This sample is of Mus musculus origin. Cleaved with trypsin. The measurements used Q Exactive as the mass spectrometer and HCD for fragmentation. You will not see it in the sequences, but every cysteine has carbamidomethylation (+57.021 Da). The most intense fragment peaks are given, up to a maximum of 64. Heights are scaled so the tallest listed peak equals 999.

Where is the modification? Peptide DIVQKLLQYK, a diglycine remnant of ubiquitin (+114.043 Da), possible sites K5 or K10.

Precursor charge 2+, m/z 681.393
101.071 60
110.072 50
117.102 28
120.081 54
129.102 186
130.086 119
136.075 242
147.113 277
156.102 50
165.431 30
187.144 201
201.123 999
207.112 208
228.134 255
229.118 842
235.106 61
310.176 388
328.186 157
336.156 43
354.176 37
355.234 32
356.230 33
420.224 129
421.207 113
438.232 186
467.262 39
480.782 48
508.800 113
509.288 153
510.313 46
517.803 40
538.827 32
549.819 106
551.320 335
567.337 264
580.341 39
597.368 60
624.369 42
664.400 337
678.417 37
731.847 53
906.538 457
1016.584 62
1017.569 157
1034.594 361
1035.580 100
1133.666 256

Judged by y1 at 147.113 and y5 at 664.400, the fit is to K5 and not to K10. Assigned site K5: DIVQK(+114.04)LLQYK.

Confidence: firm, 99%
Identified fragments: 101.071 [imm(Q)], 129.102 [y1-H2O], 130.086 [y1-NH3], 136.075 [imm(Y)], 147.113 [y1], 201.123 [a2], 228.134 [internal VQ], 229.118 [b2], 310.176 [y2], 328.186 [b3], 355.234 [internal LLQ], 356.230 [internal K(+114.04)L], 420.224 [y3-H2O], 421.207 [y3-NH3], 438.232 [y3], 509.288 [y7-NH3++], 517.803 [y7++], 551.320 [y4], 567.337 [y8++], 597.368 [internal QK(+114.04)LL], 664.400 [y5], 906.538 [y6], 1017.569 [y7-NH3], 1034.594 [y7], 1035.580 [b8-NH3], 1133.666 [y8]